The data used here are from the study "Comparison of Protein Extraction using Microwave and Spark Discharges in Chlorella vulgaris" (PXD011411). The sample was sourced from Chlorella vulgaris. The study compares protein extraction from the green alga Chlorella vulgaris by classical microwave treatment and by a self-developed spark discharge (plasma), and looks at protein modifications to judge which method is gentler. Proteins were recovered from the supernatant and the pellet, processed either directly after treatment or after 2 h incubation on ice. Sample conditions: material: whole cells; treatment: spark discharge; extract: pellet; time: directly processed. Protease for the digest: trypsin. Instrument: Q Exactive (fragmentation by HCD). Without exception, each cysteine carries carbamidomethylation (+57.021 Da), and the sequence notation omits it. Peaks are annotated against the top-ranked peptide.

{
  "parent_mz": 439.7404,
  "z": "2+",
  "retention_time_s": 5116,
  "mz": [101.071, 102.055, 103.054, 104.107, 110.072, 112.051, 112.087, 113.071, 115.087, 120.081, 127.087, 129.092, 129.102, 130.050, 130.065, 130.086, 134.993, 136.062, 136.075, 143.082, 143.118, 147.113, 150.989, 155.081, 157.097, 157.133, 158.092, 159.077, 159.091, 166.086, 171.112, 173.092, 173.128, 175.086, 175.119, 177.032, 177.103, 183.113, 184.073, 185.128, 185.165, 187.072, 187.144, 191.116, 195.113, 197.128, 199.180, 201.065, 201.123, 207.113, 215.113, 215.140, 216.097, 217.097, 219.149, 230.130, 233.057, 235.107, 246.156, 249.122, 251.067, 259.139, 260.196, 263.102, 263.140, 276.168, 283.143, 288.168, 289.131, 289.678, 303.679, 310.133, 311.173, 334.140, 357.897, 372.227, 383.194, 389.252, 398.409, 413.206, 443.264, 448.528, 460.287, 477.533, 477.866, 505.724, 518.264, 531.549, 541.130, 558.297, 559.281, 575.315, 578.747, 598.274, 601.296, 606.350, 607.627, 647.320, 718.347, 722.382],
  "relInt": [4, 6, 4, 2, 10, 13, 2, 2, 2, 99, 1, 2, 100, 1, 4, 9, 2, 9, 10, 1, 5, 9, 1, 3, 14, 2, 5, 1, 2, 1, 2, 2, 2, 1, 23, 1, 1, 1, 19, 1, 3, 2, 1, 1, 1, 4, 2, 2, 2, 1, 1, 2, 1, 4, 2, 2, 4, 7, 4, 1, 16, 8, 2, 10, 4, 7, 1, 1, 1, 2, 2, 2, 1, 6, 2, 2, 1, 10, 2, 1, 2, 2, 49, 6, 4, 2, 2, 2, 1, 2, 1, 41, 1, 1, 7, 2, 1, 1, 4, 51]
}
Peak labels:
- y1, 175.119
- y2, 276.168
- y3, 389.252
- y4, 460.287
- y5, 575.315
- y6, 722.382
- b2, 157.097
- y1-NH3, 158.092
- y2-NH3, 259.139
- y3-NH3, 372.227
- y4-NH3, 443.264
- a2, 129.102
- internal AL-CO, 157.133
- internal DA-CO, 159.077
- internal AL, 185.128
- internal DA, 187.072
- internal LT-CO, 187.144
- internal LT-H2O, 197.128
- internal LT, 215.140
- internal FD-CO, 235.107
- internal FD, 263.102
- internal FDA, 334.140
- immonium R-NH3, 112.087
- immonium F, 120.081
Putative peptide: GVFDALTR
Confidence: 99%
Modifications: none | Molecular formula: C39H63N11O12 | Calculated monoisotopic mass: 877.4658 Da | Precursor mass error: +0.5 ppm | Bond coverage: 6 of 7 | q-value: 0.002 | Organism: Chlorella vulgaris | Observed mass: 877.466 Da